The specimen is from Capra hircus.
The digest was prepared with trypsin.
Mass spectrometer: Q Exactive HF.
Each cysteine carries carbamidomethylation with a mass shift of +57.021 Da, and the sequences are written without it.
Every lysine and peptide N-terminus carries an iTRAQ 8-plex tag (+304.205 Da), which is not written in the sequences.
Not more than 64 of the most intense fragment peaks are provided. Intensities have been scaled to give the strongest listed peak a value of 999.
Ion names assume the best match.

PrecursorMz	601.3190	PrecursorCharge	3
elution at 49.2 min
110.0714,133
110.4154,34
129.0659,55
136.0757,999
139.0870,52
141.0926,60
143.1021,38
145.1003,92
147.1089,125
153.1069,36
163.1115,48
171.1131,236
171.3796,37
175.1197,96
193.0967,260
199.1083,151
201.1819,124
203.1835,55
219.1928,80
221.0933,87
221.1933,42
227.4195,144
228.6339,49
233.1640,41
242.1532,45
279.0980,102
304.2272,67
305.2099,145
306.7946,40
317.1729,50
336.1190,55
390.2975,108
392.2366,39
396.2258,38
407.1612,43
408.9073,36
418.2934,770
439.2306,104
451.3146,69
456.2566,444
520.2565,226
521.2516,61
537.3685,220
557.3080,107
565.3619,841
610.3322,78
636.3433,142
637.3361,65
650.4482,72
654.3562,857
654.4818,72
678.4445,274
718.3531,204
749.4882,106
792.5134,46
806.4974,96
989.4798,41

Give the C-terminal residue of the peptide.
Arginine (R).

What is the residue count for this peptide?
The peptide has 13 residues.

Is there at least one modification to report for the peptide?
Affirmative: oxidation on M12.

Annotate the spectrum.
AG internal: 129.0659
Y immonium: 136.0757
PT-28 internal: 171.1131
y1: 175.1197
GY-28 internal: 193.0967
PT internal: 199.1083
GY internal: 221.0933
YD internal: 279.0980
intact tag: 305.2099
GYD internal: 336.1190
a1: 390.2975
b1: 418.2934
y4-64: 456.2566
y4: 520.2565
a2: 537.3685
b2: 565.3619
a3: 650.4482
y6-64: 654.3562
b3: 678.4445
y6: 718.3531
b4: 749.4882
b5: 806.4974

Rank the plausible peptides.
1. LFLAGYDPTPTM(+15.99)R, 0.99

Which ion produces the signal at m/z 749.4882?
The peak at m/z 749.4882 belongs to b4, i.e. the first 4 residues (LFLA), charge 1+.

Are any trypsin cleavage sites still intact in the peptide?
Zero.